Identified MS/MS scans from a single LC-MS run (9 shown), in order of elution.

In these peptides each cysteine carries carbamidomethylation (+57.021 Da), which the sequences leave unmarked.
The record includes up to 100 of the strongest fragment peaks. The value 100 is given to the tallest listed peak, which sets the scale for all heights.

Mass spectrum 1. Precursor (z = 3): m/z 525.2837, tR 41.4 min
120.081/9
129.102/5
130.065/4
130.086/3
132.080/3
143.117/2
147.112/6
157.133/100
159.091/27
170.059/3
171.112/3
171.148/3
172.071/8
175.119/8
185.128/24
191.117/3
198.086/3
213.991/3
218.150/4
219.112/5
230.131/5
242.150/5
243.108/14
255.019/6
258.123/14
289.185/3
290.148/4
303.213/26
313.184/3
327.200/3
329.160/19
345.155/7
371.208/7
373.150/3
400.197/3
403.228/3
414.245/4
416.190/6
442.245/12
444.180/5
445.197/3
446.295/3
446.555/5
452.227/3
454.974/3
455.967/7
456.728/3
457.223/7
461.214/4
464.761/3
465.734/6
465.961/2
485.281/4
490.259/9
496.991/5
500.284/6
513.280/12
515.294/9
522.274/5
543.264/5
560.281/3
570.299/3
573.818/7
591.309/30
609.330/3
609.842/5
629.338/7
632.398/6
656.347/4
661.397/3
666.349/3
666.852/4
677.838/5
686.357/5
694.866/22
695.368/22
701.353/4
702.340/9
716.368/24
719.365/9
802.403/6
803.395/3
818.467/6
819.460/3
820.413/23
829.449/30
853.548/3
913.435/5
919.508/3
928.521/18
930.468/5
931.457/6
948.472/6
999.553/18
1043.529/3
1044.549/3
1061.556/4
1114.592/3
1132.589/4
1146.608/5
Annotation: 175.119: y1 +R; 303.213: y2 +K; 515.294: y4 +PD; 629.338: y5 +N; 716.368: y6 +S; 829.449: y7 +L; 928.521: y8 +V; 464.761: y8^2; 999.553: y9 +A; 500.284: y9^2; 1146.608: y10 +F; 573.818: y10^2; 609.330: y11^2 +A; 666.852: y12^2 +N(deam); 695.368: y13^2 +G; 185.128: b2 +AI; 242.150: b3 +G; 686.357: y13-H2O^2; 157.133: a2; 143.117: int IG-CO; 171.112: int IG; 191.117: int AF-CO; 219.112: int AF; 290.148: int AFA; 120.081: imm F
What it could be: {"AIGN(deam)AFAVLSNPDKR": "fairly high", "AIGNAFAVLSNPDKR selected as M+1": "very low"}
PTMs: deamidation on N4; Formula: C69H112N20O22; Precursor mass error: +2.1 ppm
Likely co-fragmented peptide: AIWAALQTQTSNAAK [z=3] - 147.112: y1; 218.150: y2; 289.185: y3; 371.208: b3; 403.228: y4; 442.245: b4; 490.259: y5; 513.280: b5; 591.309: y6; 719.365: y7; 820.413: y8; 948.472: y9; 1061.556: y10; 1132.589: y11

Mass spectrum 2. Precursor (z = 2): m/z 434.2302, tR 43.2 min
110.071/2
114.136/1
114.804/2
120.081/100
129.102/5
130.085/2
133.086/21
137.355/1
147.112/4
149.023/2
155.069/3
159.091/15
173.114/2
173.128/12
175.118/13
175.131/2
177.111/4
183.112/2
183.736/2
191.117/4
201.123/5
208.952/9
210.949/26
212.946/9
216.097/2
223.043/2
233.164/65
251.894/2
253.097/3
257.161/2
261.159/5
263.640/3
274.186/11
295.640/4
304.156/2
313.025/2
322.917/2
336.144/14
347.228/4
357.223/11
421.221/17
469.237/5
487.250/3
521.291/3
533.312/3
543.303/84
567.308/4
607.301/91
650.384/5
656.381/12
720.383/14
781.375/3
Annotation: 175.118: y1 +R; 274.186: y2 +V; 421.221: y3 +M(ox); 607.301: y4 +W; 304.156: y4^2; 720.383: y5 +L; 261.159: b2 +FL; 257.161: y2-NH3; 357.223: y3-CH4SO; 543.303: y4-CH4SO; 295.640: y4-NH3^2; 656.381: y5-CH4SO; 233.164: a2; 120.081: imm F; 159.091: imm W
What it could be: {"FLWM(ox)VR": "high"}
PTMs: oxidation on M4; Formula: C42H62N10O8S; Precursor mass error: -1.7 ppm

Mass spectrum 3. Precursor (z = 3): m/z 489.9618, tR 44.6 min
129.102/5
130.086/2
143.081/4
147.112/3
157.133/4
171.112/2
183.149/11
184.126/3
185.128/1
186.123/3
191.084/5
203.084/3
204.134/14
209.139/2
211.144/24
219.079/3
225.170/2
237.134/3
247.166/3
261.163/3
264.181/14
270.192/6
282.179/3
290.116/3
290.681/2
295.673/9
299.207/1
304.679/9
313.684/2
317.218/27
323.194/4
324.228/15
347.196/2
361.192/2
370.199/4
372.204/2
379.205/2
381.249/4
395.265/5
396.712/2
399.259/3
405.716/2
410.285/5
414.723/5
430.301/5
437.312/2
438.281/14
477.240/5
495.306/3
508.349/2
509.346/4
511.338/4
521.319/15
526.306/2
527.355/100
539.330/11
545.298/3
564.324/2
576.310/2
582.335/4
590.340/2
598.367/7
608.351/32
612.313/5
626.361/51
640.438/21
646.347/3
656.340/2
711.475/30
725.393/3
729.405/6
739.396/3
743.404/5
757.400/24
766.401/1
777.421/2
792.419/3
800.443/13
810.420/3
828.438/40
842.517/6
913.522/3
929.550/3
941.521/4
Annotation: 147.112: y1 +K; 204.134: y2 +G; 317.218: y3 +I; 430.301: y4 +L; 527.355: y5 +P; 264.181: y5^2; 640.438: y6 +I; 711.475: y7 +A; 842.517: y8 +M; 929.550: y9 +S; 270.192: b2 +RL; 184.126: b3^2 +P; 438.281: b4 +A; 539.330: b5 +T; 626.361: b6 +S; 313.684: b6^2; 757.400: b7 +M; 379.205: b7^2; 828.438: b8 +A; 414.723: b8^2; 941.521: b9 +I; 129.102: y1-H2O; 130.086: y1-NH3; 186.123: y2-H2O; 299.207: y3-H2O; 521.319: b5-H2O; 261.163: b5-H2O^2; 608.351: b6-H2O; 304.679: b6-H2O^2; 739.396: b7-H2O; 370.199: b7-H2O^2; 810.420: b8-H2O; 405.716: b8-H2O^2; 410.285: a4; 511.338: a5; 598.367: a6; 729.405: a7; 800.443: a8; 913.522: a9; 157.133: int AI-CO; 171.112: int IG; 183.149: int LP-CO; 185.128: int AI; 191.084: int SM-CO; 203.084: int MA; 211.144: int LP; 219.079: int SM; 282.179: int LPA; 290.116: int SMA; 324.228: int IPL; 381.249: int PLIG; 395.265: int AIPL; 437.312: int IPLI
What it could be: {"RLPATSMAIPLIGK": "high"}
PTMs: none; Formula: C66H118N18O17S; Precursor mass error: -0.5 ppm

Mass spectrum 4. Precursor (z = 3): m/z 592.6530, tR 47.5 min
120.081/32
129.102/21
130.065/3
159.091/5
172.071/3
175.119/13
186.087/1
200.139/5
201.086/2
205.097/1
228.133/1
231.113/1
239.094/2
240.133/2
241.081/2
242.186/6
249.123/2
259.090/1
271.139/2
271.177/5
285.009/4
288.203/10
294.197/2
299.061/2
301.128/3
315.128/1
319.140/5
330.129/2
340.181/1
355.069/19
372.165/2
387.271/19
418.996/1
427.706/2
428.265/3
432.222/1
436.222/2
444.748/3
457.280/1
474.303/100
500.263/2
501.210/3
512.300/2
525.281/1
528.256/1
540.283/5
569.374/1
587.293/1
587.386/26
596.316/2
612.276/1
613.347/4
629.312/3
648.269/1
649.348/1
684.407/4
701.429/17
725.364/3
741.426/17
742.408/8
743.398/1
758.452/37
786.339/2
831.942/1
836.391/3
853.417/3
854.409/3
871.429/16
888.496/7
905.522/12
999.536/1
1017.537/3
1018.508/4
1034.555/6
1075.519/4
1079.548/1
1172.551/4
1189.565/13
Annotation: 175.119: y1 +R; 288.203: y2 +L; 387.271: y3 +V; 474.303: y4 +S; 587.386: y5 +I; 294.197: y5^2; 701.429: y6 +N; 758.452: y7 +G; 905.522: y8 +F; 1034.555: y9 +E; 242.186: b2 +LK; 428.265: b3 +W; 613.347: b5 +NA; 871.429: b7 +EE; 436.222: b7^2; 1075.519: b9 +FG; 1189.565: b10 +N; 271.177: y2-NH3; 457.280: y4-NH3; 569.374: y5-H2O; 684.407: y6-NH3; 741.426: y7-NH3; 888.496: y8-NH3; 444.748: y8-NH3^2; 1017.537: y9-NH3; 525.281: b4-NH3; 596.316: b5-NH3; 725.364: b6-NH3; 853.417: b7-H2O; 854.409: b7-NH3; 427.706: b7-NH3^2; 172.071: int GN; 186.087: int NA; 200.139: int NI-CO; 201.086: int AE; 205.097: int FG; 228.133: int NI; 241.081: int EE-H2O; 259.090: int EE; 301.128: int WN; 315.128: int NAE; 319.140: int FGN; 330.129: int AEE; 372.165: int WNA; 432.222: int FGNI; 500.263: int KWNA; 501.210: int WNAE; 120.081: imm F; 159.091: imm W
What it could be: {"LKWNAEEFGNISVLR": "fairly high", "KLWNAEEFGNISVLR": "very low"}
PTMs: none; Formula: C81H126N22O23; Precursor mass error: +0.3 ppm

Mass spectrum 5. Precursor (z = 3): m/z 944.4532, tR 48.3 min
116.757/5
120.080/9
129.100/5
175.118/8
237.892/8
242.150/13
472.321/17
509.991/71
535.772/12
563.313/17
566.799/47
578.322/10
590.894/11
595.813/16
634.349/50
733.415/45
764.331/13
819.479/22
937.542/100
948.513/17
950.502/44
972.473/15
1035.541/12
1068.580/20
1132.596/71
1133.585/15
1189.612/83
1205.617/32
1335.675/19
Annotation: 175.118: y1 +R; 563.313: y5; 634.349: y6 +A; 733.415: y7 +V; 948.513: y9 +SQ; 1035.541: y10 +S; 1132.596: y11 +P; 566.799: y11^2; 1189.612: y12 +G; 120.080: imm F
What it could be: {"SFAFDNVGYEGGLDGLGPSSQVATSTVR": "fairly high"}
PTMs: none; Formula: C123H187N33O44; Precursor mass error: -1.1 ppm

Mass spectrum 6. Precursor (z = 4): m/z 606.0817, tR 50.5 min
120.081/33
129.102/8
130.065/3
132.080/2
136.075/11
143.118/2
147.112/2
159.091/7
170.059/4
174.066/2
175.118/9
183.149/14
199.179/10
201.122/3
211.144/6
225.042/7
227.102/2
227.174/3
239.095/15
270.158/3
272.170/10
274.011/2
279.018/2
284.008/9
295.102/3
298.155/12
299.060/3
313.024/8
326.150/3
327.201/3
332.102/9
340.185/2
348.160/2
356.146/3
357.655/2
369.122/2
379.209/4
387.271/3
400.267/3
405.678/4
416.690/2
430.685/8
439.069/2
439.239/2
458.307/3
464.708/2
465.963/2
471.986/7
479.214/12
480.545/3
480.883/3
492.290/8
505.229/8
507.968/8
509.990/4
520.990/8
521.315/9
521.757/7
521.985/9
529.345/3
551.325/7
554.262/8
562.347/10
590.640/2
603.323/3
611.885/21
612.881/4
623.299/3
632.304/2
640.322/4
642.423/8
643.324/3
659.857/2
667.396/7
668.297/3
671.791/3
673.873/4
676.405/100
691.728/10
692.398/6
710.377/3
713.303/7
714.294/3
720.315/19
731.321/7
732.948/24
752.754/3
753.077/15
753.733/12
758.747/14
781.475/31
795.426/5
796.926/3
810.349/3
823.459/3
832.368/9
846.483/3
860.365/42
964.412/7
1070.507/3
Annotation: 175.118: y1 +R; 387.271: y3 +LV; 458.307: y4 +A; 529.345: y5 +A; 642.423: y6 +I; 562.347: y10^2; 611.885: y11^2 +V; 676.405: y12^2 +E; 732.948: y13^2 +I; 781.475: y14^2 +P; 521.315: y14^3; 667.396: y12-H2O^2; 340.185: int EPI; 356.146: int PEE; 120.081: imm F; 159.091: imm W
What it could be: {"(carb)-FWKPEEPIEVIRPDIAALVR": "fairly high"}
PTMs: carbamylation on the N-terminus; Formula: C113H177N29O30; Precursor mass error: -9.9 ppm

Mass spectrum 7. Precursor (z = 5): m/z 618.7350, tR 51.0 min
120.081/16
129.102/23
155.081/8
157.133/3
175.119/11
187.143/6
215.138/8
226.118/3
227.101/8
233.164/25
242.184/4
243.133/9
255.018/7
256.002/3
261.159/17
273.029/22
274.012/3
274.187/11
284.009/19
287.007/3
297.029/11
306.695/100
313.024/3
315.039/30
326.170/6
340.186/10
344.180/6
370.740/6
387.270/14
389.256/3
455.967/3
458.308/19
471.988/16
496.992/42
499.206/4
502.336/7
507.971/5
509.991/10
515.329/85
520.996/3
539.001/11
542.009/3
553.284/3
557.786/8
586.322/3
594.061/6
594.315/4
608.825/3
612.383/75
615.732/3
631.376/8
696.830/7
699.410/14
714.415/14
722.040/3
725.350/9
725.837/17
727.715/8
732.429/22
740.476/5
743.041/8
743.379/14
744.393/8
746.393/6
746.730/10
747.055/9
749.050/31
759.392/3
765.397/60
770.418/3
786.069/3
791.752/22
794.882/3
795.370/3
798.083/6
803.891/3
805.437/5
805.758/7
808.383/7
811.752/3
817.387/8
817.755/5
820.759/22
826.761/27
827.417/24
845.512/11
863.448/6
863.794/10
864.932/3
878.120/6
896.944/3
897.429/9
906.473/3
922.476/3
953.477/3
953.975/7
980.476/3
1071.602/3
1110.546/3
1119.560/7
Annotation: 175.119: y1 +R; 274.187: y2 +V; 387.270: y3 +L; 458.308: y4 +A; 515.329: y5 +G; 612.383: y6 +P; 306.695: y6^2; 699.410: y7 +S; 896.944: y17^2; 953.477: y18^2 +L; 749.050: y21^3 +PEL; 863.448: y24^3 +ETL; 242.184: b2 +KL; 389.256: b3 +F; 502.336: b4 +L; 631.376: b5 +E; 732.429: b6 +T; 845.512: b7 +L; 1071.602: b9 +PE; 746.393: b19^3; 765.397: b20^3 +G; 826.761: b22^3 +PS; 878.120: b24^3 +PG; 714.415: b6-H2O; 155.081: int GP; 187.143: int TL-CO; 215.138: int TL; 226.118: int PGA; 227.101: int PE; 233.164: int LF-CO; 243.133: int LE; 261.159: int LF; 326.170: int LET-H2O; 340.186: int LPE; 344.180: int LET; 120.081: imm F; 746.730: b19^3 iso1
What it could be: {"KLFLETLPELLHM(ox)SRPAEDGPSPGALVR": "high"}
PTMs: oxidation on M13; Formula: C138H225N37O41S; Precursor mass error: +0.2 ppm

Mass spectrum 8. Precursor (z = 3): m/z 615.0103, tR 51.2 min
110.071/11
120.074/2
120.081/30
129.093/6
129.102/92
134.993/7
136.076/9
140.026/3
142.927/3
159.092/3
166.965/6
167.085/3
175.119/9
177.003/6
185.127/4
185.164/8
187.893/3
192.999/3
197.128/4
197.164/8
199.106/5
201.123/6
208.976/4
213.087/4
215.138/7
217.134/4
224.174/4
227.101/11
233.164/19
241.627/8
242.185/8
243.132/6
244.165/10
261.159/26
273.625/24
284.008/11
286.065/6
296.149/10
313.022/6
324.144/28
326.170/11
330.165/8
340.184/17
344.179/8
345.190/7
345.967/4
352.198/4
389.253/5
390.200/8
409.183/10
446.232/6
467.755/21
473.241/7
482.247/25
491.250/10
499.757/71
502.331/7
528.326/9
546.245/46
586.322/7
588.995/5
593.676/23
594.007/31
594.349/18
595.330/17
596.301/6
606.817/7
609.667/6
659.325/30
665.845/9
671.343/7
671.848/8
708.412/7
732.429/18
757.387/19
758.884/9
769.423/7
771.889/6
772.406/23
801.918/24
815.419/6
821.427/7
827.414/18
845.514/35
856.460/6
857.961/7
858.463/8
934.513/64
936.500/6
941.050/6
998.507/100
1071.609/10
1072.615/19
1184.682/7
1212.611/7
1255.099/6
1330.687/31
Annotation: 175.119: y1 +R; 409.183: y3 +M(ox)S; 546.245: y4 +H; 273.625: y4^2; 659.325: y5 +L; 330.165: y5^2; 772.406: y6 +L; 998.507: y8 +PE; 499.757: y8^2; 606.817: y10^2 +TL; 671.343: y11^2 +E; 857.961: y14^2 +LFL; 242.185: b2 +KL; 389.253: b3 +F; 502.331: b4 +L; 732.429: b6 +ET; 845.514: b7 +L; 1071.609: b9 +PE; 1184.682: b10 +L; 482.247: y4-CH4SO; 241.627: y4-CH4SO^2; 595.330: y5-CH4SO; 708.412: y6-CH4SO; 467.755: y8-CH4SO^2; 491.250: y8-NH3^2; 224.174: b2-H2O; 593.676: precursor-CH4SO^3; 326.170: int LET-H2O; 340.184: int LPE; 344.179: int LET; 390.200: int FLE; 110.071: imm H; 120.081: imm F; 594.007: precursor-CH4SO^3 iso1; 671.848: y11^2 iso1; 858.463: y14^2 iso1
What it could be: {"KLFLETLPELLHM(ox)SR": "high"}
PTMs: oxidation on M13; Formula: C84H139N21O23S; Precursor mass error: +0.9 ppm

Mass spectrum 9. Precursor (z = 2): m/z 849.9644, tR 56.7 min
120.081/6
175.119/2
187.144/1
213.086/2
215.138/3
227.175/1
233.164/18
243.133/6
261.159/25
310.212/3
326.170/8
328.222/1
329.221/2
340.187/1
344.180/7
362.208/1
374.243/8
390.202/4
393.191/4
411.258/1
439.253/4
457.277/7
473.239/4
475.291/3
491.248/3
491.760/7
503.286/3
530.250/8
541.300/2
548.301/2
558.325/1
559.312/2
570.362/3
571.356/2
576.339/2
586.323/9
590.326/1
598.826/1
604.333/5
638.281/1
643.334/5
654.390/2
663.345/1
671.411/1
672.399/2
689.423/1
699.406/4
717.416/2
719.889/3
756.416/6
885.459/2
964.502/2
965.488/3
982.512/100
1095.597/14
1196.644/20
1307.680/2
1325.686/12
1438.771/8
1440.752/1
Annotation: 175.119: y1 +R; 393.191: y3 +MS; 530.250: y4 +H; 643.334: y5 +L; 756.416: y6 +L; 885.459: y7 +E; 982.512: y8 +P; 491.760: y8^2; 1095.597: y9 +L; 548.301: y9^2; 1196.644: y10 +T; 598.826: y10^2; 1325.686: y11 +E; 663.345: y11^2; 1438.771: y12 +L; 719.889: y12^2; 261.159: b2 +LF; 374.243: b3 +L; 503.286: b4 +E; 604.333: b5 +T; 717.416: b6 +L; 964.502: y8-H2O; 965.488: y8-NH3; 1307.680: y11-H2O; 586.323: b5-H2O; 699.406: b6-H2O; 233.164: a2; 475.291: a4; 576.339: a5; 689.423: a6; 187.144: int TL-CO; 215.138: int TL; 227.175: int LL; 243.133: int LE; 326.170: int LET-H2O; 340.187: int LPE; 344.180: int LET; 390.202: int FLE; 491.248: int FLET; 590.326: int PELLH; 120.081: imm F
What it could be: {"LFLETLPELLHMSR": "high"}
PTMs: none; Formula: C78H127N19O21S; Precursor mass error: -1.9 ppm

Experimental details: Source species: Homo sapiens. enzyme=trypsin. How were the ions fragmented? By HCD.